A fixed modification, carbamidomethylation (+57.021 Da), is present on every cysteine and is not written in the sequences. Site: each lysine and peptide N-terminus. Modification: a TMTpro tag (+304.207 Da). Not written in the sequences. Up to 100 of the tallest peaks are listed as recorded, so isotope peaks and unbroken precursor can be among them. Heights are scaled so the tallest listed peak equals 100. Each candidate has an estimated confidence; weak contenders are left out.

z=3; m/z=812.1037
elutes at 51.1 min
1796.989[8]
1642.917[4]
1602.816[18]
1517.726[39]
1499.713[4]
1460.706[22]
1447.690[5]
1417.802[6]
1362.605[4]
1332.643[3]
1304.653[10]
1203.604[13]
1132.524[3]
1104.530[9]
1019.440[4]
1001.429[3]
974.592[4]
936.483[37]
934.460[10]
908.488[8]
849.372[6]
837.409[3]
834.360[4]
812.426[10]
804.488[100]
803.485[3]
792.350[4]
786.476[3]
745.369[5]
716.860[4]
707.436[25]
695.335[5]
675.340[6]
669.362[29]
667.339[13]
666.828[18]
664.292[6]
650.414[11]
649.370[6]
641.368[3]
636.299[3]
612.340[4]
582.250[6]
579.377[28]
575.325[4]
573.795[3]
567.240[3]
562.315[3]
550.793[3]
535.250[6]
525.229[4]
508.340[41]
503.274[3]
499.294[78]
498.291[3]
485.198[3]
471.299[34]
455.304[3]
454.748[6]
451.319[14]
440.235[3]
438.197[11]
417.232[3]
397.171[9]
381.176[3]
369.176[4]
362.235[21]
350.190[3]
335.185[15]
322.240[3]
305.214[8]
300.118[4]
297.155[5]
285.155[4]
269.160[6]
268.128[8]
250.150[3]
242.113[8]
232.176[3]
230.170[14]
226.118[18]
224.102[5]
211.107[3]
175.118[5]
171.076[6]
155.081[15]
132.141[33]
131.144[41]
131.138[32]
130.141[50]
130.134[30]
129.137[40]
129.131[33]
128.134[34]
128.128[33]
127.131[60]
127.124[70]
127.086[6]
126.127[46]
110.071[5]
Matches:
#1 GHP(+15.99)GPP(+15.99)GPP(+15.99)GEQGLPGAAGK [0.65]
Interpreted peaks:
110.071 immonium H
126.127 tag reporter
127.086 int GP-CO
127.124 tag reporter
127.131 tag reporter
128.128 tag reporter
128.134 tag reporter
129.131 tag reporter
129.137 tag reporter
130.134 tag reporter
130.141 tag reporter
131.138 tag reporter
131.144 tag reporter
132.141 tag reporter
155.081 int GP
171.076 int P(+15.99)G
211.107 int PP(+15.99)
226.118 int PGA
250.150 b2++
268.128 int P(+15.99)GP
297.155 int PGAA
300.118 int P(+15.99)GE
305.214 intact tag
335.185 b4++
362.235 b1+
381.176 int P(+15.99)GPP(+15.99)
397.171 int PP(+15.99)GE
438.197 int P(+15.99)GPP(+15.99)G
440.235 b6++
451.319 y1+
471.299 a2+
485.198 int P(+15.99)GEQG
499.294 b2+
508.340 y2+
525.229 int PP(+15.99)GEQ
535.250 int P(+15.99)GPP(+15.99)GP
567.240 int P(+15.99)GPP(+15.99)GE
573.795 b9++
579.377 y3+
582.250 int PP(+15.99)GEQG
612.340 b3+
641.368 a4+
650.414 y4+
666.828 b11++
669.362 b4+
707.436 y5+
804.488 y6+
908.488 a7+
936.483 b7+
974.592 y8+
1203.604 b10+
1304.653 a11+
1332.643 b11+
1460.706 b12+
1499.713 b13-H2O+
1517.726 b13+

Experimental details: This sample is of Mus musculus origin. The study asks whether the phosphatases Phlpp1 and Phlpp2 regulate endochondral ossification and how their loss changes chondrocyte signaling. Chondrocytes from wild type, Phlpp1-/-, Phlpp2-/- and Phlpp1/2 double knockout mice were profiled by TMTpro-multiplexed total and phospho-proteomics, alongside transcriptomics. Recorded for this sample: material: chondrocytes; extract: total protein (unenriched); fraction: 12. The peptides come from proteins digested with trypsin. Note that the instrument was Orbitrap Fusion Lumos.